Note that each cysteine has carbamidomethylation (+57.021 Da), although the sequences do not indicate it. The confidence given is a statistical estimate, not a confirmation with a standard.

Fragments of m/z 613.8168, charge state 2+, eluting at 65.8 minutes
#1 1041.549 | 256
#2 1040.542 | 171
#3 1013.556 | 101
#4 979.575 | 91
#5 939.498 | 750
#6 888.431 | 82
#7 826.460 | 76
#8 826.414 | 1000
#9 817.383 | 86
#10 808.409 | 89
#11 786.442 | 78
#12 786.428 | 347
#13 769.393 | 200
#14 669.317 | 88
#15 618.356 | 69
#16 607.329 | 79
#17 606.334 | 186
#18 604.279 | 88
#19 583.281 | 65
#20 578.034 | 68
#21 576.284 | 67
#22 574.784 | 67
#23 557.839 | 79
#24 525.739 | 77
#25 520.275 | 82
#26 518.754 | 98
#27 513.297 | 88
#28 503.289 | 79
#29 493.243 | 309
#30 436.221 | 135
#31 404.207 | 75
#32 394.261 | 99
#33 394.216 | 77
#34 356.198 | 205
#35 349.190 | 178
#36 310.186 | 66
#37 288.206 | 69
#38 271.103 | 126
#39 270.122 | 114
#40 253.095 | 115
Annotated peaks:
349.190: y3
436.221: y4
493.243: y5
606.334: y6
769.393: y7
826.414: y8
939.498: y9
1040.542: y10
808.409: y8-H2O
270.122: b2-H2O
Putative peptide: WTLGYLGSAMK
Match confidence: 0.99
Chemical formula: C57H87N13O15S | Share of listed intensity explained: 51% | Bond coverage: 8 of 10 | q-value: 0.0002 | Precursor neutral mass: 1225.619 Da

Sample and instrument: Biological source: Adineta vaga. Proteolysis: trypsin. Which instrument? timsTOF Pro.